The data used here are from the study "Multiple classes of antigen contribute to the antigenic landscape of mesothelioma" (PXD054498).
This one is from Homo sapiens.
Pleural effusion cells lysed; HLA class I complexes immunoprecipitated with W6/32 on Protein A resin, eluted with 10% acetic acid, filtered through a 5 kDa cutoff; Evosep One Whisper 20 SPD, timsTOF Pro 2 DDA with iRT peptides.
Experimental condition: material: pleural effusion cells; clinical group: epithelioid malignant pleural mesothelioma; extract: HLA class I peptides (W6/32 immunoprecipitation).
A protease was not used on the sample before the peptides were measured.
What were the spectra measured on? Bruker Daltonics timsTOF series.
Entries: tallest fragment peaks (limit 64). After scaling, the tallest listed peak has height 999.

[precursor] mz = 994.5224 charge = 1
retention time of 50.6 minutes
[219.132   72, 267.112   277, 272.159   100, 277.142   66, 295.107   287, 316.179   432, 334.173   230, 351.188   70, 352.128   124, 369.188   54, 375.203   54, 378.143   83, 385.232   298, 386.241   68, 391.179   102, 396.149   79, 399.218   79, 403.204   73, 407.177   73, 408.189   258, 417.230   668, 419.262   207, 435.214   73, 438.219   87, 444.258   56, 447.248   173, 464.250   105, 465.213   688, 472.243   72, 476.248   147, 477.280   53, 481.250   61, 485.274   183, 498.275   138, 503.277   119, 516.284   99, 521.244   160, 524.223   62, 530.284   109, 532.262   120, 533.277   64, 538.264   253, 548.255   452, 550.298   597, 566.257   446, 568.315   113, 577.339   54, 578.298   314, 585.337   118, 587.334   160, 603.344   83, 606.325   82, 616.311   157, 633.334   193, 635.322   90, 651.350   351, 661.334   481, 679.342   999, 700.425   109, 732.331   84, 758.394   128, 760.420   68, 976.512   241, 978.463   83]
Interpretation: MYLGITPSI
Certainty: secure
PTMs: none | Chemical formula: C46H75N9O13S | Theoretical neutral mass: 993.5205 Da | Share of listed intensity explained: 54% | Backbone bonds with an ion: 6 of 8 | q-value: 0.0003 | Source protein: Trafficking protein particle complex subunit 3 (TRAPPC3, O43617) | Protein positions: 85-93 | Organism: Homo sapiens | Precursor neutral mass: 993.515 Da | Order not fixed by the main ion series: M1-Y2, S8-I9
Explained peaks:
219.132 → y2 +SI
316.179 → y3 +P
417.230 → y4 +T
587.334 → y6 +GI
700.425 → y7 +L
295.107 → b2 +MY
408.189 → b3 +L
465.213 → b4 +G
578.298 → b5 +I
679.342 → b6 +T
399.218 → y4-H2O
661.334 → b6-H2O
758.394 → b7-H2O
267.112 → a2
550.298 → a5
651.350 → a6
976.512 → p-H2O
272.159 → internal GIT
334.173 → internal YLG